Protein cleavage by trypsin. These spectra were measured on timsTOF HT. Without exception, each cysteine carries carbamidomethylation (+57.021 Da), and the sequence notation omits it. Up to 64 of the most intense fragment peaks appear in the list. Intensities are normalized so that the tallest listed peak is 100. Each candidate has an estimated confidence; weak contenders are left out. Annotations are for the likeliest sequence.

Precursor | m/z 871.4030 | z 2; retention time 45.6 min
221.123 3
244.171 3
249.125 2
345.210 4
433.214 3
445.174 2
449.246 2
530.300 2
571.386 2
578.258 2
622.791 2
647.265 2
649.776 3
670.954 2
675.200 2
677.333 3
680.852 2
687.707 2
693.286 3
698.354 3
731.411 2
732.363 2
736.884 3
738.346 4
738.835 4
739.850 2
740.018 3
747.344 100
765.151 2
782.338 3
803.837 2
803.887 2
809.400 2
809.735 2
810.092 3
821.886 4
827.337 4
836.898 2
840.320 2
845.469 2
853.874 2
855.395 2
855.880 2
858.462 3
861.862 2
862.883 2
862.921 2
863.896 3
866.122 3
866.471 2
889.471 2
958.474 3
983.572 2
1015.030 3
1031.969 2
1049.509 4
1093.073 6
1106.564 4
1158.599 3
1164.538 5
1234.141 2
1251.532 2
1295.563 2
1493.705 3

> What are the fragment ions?
747.344  y13++
1164.538  y10
345.210  y3
1049.509  y9
738.835  y13-NH3++
738.346  y13-H2O++
693.286  b6
1493.705  y13
731.411  y6
1295.563  y11
889.471  y8
571.386  y5
249.125  b2
578.258  b5
862.883  parent-NH3++
445.174  int(PTMD)

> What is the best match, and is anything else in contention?
TFPTMDCSACIITPK
P(correct): 0.90
Runners-up: TFPTMDCSACILTPK, 0.10